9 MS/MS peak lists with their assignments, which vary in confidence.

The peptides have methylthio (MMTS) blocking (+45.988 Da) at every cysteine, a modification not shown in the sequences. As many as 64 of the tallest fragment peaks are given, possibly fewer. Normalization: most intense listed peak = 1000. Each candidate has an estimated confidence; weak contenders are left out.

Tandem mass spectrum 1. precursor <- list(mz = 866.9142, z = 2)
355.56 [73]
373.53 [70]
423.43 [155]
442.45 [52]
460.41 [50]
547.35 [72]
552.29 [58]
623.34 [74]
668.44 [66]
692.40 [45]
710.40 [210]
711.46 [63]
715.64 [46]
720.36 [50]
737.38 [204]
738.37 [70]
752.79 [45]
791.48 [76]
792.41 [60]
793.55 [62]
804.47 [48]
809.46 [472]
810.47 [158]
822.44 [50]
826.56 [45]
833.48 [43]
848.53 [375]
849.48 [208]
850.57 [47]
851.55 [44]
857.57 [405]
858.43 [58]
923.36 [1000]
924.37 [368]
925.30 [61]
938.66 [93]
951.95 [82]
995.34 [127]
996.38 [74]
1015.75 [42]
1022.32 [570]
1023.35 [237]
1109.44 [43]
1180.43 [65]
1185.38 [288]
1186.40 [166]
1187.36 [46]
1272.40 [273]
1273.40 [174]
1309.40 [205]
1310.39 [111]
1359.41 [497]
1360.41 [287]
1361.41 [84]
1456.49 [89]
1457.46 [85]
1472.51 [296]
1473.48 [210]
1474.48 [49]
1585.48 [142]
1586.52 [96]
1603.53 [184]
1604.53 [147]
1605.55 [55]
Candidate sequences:
* KMISSYVGENAEFEK selected as M+1 - 0.99
Elemental formula: C76H118N18O26S | Backbone bonds with an ion: 13 of 14 | Taxon: Bemisia tabaci
Fragment matches: 547.35 [b5], 552.29 [y4], 623.34 [y5], 710.40 [b6], 711.46 [b6+i], 737.38 [y6], 738.37 [y6+i], 809.46 [b7], 810.47 [b7+i], 857.57 [prec-H2O^2], 923.36 [y8], 924.37 [y8+i], 995.34 [b9], 996.38 [b9+i], 1022.32 [y9], 1023.35 [y9+i], 1109.44 [b10], 1180.43 [b11], 1185.38 [y10], 1186.40 [y10+i], 1272.40 [y11], 1273.40 [y11+i], 1309.40 [b12], 1310.39 [b12+i], 1359.41 [y12], 1360.41 [y12+i], 1456.49 [b13], 1457.46 [b13+i], 1472.51 [y13], 1473.48 [y13+i], 1585.48 [b14], 1586.52 [b14+i], 1603.53 [y14], 1604.53 [y14+i]

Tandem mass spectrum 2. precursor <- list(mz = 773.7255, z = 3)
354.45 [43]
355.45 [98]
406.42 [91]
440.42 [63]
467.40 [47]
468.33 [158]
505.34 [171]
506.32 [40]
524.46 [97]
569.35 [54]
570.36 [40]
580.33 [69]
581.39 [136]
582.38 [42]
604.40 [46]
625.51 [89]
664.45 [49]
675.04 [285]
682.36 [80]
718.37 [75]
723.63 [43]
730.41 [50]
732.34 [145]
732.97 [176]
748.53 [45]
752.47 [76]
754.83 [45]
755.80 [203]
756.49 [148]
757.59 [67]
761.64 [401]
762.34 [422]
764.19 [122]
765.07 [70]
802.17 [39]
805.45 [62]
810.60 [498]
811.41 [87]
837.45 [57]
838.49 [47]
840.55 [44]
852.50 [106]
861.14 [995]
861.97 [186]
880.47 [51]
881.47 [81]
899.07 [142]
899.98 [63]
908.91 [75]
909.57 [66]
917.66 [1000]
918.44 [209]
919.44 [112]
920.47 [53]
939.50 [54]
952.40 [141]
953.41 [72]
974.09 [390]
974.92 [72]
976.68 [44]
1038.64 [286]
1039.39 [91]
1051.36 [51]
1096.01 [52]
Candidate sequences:
* QNEIITGVDVSDKNSNVVGSSR selected as M+1 - 0.98
Elemental formula: C94H160N30O38 | Backbone bonds with an ion: 15 of 21 | Taxon: Bemisia tabaci
Fragment matches: 406.42 [y4], 468.33 [b4-NH3], 505.34 [y5], 506.32 [y5+i], 524.46 [y10^2], 580.33 [b5-H2O], 581.39 [b5-NH3], 582.38 [b5-NH3+i], 604.40 [y6], 625.51 [y12^2], 675.04 [y13^2], 682.36 [b6-NH3], 718.37 [y7], 732.34 [y14^2], 756.49 [b7], 805.45 [y8], 810.60 [y16^2], 837.45 [b8-H2O], 861.14 [y17^2], 917.66 [y18^2], 952.40 [b9-H2O], 974.09 [y19^2], 1038.64 [y20^2]

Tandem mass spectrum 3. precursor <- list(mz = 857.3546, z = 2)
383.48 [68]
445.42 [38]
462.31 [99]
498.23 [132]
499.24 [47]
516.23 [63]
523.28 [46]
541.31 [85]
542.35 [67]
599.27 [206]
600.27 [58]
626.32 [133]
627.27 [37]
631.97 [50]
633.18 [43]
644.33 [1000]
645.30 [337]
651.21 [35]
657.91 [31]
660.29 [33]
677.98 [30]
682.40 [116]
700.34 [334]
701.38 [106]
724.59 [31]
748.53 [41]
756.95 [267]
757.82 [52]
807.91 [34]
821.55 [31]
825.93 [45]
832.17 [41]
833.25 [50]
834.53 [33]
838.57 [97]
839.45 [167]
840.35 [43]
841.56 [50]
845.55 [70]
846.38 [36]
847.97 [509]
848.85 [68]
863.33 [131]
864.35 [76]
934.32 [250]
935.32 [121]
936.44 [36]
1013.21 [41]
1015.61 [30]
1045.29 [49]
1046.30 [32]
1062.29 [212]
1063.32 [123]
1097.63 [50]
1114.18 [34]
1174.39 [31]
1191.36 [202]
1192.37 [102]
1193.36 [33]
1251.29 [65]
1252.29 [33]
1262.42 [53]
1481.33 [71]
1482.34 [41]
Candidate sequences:
* AECTAEQAYTHTEGR selected as M+1 - 0.99
Elemental formula: C68H105N21O27S2 | Backbone bonds with an ion: 11 of 14 | Taxon: Bemisia tabaci
Fragment matches: 462.31 [y4], 599.27 [y5], 600.27 [y5+i], 626.32 [b11^2], 651.21 [b6], 682.40 [y12^2], 700.34 [y6], 701.38 [y6+i], 756.95 [y13^2], 832.17 [b8-H2O], 833.25 [b8-NH3], 847.97 [prec-H2O^2], 863.33 [y7], 864.35 [y7+i], 934.32 [y8], 935.32 [y8+i], 1013.21 [b9], 1045.29 [y9-NH3], 1046.30 [y9-NH3+i], 1062.29 [y9], 1063.32 [y9+i], 1114.18 [b10], 1174.39 [y10-NH3], 1191.36 [y10], 1192.37 [y10+i], 1251.29 [b11], 1252.29 [b11+i], 1262.42 [y11], 1481.33 [b13], 1482.34 [b13+i]

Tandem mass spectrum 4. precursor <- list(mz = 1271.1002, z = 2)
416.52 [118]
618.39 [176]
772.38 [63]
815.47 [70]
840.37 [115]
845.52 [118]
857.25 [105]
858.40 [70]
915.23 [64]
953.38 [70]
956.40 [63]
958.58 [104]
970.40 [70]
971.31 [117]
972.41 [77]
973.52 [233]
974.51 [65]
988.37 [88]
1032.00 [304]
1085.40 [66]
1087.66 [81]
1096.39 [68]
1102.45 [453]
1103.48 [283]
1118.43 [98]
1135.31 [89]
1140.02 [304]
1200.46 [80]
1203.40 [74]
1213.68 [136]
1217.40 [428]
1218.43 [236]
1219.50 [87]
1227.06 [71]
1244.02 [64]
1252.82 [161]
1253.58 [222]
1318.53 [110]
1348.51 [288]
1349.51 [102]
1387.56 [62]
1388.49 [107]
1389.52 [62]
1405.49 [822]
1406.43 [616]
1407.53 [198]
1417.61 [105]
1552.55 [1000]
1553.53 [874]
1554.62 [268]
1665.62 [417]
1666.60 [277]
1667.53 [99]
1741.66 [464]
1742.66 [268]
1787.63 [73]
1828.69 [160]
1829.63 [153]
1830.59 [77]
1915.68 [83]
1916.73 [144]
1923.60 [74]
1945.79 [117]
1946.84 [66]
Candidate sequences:
* NFSEFSYIFGMDEQNISDLKR selected as M+1 - 0.99
Elemental formula: C113H166N28O37S | Backbone bonds with an ion: 14 of 20 | Taxon: Bemisia tabaci
Fragment matches: 618.39 [y5], 857.25 [b7-H2O], 858.40 [b7-H2O+i], 956.40 [y8-NH3], 958.58 [y16^2], 970.40 [b8-H2O], 971.31 [b8-NH3], 972.41 [b8-NH3+i], 973.52 [y8], 974.51 [y8+i], 988.37 [b8], 1032.00 [y17^2], 1085.40 [y9-NH3], 1096.39 [y18^2], 1102.45 [y9], 1103.48 [y9+i], 1118.43 [b9-NH3], 1135.31 [b9], 1140.02 [y19^2], 1200.46 [y10-NH3], 1213.68 [y20^2], 1217.40 [y10], 1218.43 [y10+i], 1348.51 [y11], 1349.51 [y11+i], 1387.56 [y12-H2O], 1388.49 [y12-NH3], 1389.52 [y12-NH3+i], 1405.49 [y12], 1406.43 [y12+i], 1552.55 [y13], 1553.53 [y13+i], 1665.62 [y14], 1666.60 [y14+i], 1828.69 [y15], 1829.63 [y15+i], 1915.68 [y16]

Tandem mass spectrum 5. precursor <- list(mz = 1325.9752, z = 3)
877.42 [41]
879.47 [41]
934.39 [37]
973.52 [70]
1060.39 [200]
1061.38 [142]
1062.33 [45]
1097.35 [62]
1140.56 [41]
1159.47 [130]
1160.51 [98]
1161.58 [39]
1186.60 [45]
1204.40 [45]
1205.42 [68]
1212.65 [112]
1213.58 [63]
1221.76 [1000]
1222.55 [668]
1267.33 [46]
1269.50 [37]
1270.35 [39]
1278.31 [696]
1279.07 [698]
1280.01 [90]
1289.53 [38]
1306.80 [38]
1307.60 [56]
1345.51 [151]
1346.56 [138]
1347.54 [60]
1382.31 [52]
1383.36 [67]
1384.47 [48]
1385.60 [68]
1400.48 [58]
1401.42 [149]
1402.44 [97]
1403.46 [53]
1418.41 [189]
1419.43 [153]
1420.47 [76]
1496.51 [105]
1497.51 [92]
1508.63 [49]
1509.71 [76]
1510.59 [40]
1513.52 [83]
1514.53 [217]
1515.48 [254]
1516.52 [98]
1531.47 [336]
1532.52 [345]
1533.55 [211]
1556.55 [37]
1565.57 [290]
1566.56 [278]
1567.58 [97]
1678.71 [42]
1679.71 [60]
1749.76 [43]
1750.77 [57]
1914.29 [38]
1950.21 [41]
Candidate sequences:
* QSWEDKDSEVTIIPTYDTDALGYWVSENEELLVK selected as M+3 - 0.80
* Q(deam)SWEDKDSEVTIIPTYDTDALGYWVSENEELLVK selected as M+2 - 0.05
* something unlisted - 0.15
A deamidated peptide is hard to tell from a heavier isotope of the unmodified one.
Taxon: Bemisia tabaci
Fragment matches under the best match: 1060.39 [y9], 1061.38 [y9+i], 1159.47 [y10], 1160.51 [y10+i], 1212.65 [y21-H2O^2], 1221.76 [y21^2], 1278.31 [y22^2], 1345.51 [y11], 1346.56 [y11+i], 1400.48 [b12-H2O], 1401.42 [b12-NH3], 1402.44 [b12-NH3+i], 1418.41 [b12], 1419.43 [b12+i], 1508.63 [y12], 1513.52 [b13-H2O], 1514.53 [b13-NH3], 1515.48 [b13-NH3+i], 1531.47 [b13], 1532.52 [b13+i], 1565.57 [y13], 1566.56 [y13+i], 1678.71 [y14], 1749.76 [y15], 1750.77 [y15+i]

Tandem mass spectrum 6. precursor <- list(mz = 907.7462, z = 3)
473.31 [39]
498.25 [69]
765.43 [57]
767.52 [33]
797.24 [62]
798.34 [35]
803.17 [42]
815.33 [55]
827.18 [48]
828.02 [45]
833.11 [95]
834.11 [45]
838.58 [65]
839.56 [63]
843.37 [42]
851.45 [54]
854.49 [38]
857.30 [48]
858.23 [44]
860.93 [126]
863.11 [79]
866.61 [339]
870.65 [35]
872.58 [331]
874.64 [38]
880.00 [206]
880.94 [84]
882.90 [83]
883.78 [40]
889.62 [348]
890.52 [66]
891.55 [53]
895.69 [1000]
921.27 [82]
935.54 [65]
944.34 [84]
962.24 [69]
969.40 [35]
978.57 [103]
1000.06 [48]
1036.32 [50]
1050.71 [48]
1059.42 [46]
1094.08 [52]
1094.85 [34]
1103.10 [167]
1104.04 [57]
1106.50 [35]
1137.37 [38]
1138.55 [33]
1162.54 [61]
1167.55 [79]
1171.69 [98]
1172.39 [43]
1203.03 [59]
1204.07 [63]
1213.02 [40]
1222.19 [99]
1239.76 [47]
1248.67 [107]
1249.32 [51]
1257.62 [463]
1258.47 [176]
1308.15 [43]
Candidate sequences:
* EGEAESTEEPKPVAETN(deam)GVKEETATS selected as M+1 - 0.45
* something unlisted - 0.55
Fragment matches: 833.11 [b8], 834.11 [b8+i], 872.58 [b25^3], 880.00 [y17^2], 921.27 [y9], 944.34 [y18^2 or b9-H2O], 962.24 [b9], 978.57 [b19^2], 1036.32 [y10], 1103.10 [y21^2], 1137.37 [y11], 1138.55 [y11+i], 1167.55 [y22^2], 1171.69 [b22^2], 1203.03 [y23^2], 1222.19 [b23^2], 1248.67 [b24-H2O^2], 1257.62 [b24^2], 1308.15 [b25^2]

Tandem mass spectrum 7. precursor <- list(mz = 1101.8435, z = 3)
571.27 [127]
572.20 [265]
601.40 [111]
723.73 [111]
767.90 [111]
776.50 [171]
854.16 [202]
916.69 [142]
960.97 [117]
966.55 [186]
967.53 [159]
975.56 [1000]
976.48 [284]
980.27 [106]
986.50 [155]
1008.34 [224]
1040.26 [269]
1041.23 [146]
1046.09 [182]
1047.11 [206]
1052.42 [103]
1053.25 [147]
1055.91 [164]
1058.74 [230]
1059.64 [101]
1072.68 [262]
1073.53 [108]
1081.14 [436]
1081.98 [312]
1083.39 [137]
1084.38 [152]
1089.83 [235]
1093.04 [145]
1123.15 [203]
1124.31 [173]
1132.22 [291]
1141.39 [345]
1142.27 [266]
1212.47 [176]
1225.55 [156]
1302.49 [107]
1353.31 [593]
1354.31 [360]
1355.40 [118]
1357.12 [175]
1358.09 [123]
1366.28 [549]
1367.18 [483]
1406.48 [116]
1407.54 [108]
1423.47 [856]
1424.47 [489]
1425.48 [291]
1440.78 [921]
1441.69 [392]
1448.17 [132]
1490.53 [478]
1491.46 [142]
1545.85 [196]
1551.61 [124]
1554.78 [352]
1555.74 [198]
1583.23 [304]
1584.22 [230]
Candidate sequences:
* HGEVCPANWTPDSPTIKPNPEASKEYFNK selected as M+1 - 0.90
Elemental formula: C146H216N38O46S2 | Backbone bonds with an ion: 16 of 28 | Taxon: Bemisia tabaci
Fragment matches: 571.27 [y4], 572.20 [b5], 776.50 [y13^2], 854.16 [b8], 960.97 [y25^3], 975.56 [y17^2], 986.50 [y8], 1040.26 [b9], 1041.23 [b9+i], 1046.09 [b19^2], 1055.91 [y28^3], 1132.22 [y20^2], 1141.39 [b10], 1142.27 [b10+i], 1212.47 [y10], 1225.55 [y21^2], 1302.49 [b24^2], 1353.31 [b12], 1354.31 [b12+i], 1366.28 [y24^2], 1406.48 [y12-NH3], 1407.54 [y12-NH3+i], 1423.47 [y12], 1424.47 [y12+i], 1440.78 [y25^2], 1448.17 [b26^2], 1490.53 [y26^2], 1551.61 [y13], 1554.78 [y27^2], 1583.23 [y28^2]

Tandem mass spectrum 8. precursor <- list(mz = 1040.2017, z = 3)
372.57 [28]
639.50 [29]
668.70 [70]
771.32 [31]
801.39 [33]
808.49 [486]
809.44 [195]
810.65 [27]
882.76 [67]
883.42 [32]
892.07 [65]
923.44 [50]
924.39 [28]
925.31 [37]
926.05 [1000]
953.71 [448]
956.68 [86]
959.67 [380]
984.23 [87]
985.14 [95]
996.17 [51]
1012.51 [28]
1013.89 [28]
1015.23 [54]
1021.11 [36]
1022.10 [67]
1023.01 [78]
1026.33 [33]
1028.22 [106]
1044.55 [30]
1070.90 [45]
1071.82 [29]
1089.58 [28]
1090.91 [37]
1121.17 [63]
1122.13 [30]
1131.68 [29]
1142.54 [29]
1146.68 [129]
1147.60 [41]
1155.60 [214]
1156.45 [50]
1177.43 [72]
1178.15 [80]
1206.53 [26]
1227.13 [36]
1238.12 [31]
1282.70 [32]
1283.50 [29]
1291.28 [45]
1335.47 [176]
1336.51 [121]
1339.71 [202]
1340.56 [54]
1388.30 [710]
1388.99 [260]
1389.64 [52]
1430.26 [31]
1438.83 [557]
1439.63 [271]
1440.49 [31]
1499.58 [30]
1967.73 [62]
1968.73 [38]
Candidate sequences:
* LQTPPQVLTLDEHFYPSLDDPPELPGAK selected as M+1 - 0.99
Elemental formula: C143H217N33O45 | Backbone bonds with an ion: 12 of 27 | Taxon: Bemisia tabaci
Fragment matches: 801.39 [b14-H2O^2], 808.49 [y8], 809.44 [y8+i], 923.44 [y9], 924.39 [y9+i], 926.05 [y25^3], 953.71 [y26-H2O^3 or y26-NH3^3], 956.68 [y17^2], 959.67 [y26^3], 984.23 [b17^2], 1013.89 [y18^2], 1121.17 [y20^2], 1146.68 [b20-H2O^2], 1155.60 [b20^2], 1177.43 [y21^2], 1206.53 [b11], 1227.13 [y22^2], 1291.28 [y23^2], 1335.47 [y13 or b12], 1339.71 [y24^2], 1388.30 [y25^2], 1438.83 [y26^2]

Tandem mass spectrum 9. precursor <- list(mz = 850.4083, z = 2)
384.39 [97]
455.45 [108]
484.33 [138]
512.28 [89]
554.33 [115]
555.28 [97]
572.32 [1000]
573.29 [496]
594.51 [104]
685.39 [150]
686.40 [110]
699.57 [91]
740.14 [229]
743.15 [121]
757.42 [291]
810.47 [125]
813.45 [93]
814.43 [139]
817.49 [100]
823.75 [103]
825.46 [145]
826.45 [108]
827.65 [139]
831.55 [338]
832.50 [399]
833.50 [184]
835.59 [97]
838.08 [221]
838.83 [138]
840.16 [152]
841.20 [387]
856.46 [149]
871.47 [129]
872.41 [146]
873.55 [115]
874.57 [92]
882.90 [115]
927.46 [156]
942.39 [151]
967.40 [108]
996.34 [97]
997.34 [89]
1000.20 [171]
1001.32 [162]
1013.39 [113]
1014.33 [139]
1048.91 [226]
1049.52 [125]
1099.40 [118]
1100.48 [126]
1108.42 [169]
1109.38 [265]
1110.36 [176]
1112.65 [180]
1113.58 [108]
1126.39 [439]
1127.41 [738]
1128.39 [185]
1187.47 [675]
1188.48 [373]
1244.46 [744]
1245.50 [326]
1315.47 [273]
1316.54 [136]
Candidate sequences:
* YGYAGPYAVNFFTTK selected as M+1 - 0.99
Elemental formula: C83H111N17O22 | Backbone bonds with an ion: 6 of 14 | Taxon: Bemisia tabaci
Fragment matches: 512.28 [b5], 757.42 [y6], 841.20 [prec-H2O^2], 856.46 [y7], 927.46 [y8], 942.39 [b9], 1187.47 [y10], 1188.48 [y10+i], 1244.46 [y11], 1245.50 [y11+i], 1315.47 [y12], 1316.54 [y12+i]

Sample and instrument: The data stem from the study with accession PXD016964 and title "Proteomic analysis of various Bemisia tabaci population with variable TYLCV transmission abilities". The analysed material came from Bemisia tabaci. Conditions of this sample: material: whole adult insects; medium: cotton seedlings. Proteins were proteolysed with trypsin. MS used: LTQ Orbitrap Velos. MS2 resolution: low (0.5 m/z tolerance).